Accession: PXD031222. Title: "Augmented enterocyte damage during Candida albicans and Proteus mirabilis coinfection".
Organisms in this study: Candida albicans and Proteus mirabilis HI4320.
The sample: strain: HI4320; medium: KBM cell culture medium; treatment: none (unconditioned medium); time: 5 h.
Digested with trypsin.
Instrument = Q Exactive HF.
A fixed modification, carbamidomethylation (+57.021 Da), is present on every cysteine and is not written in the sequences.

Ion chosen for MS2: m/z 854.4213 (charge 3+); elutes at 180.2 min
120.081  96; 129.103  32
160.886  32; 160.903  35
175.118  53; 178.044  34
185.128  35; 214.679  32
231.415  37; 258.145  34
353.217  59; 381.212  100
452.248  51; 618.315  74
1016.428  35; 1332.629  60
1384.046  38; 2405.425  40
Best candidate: (-17.03)-QGVLAEFGVTMIGATADAIDKAEDR (confidence 60%)
Observed mass: 2560.242 Da
Fragment matches:
120.08: immonium F
175.12: y1
185.13: int(LA)
258.15: int(GVT)
353.22: a4
381.21: b4
452.25: b5
618.32: y5
1332.63: y13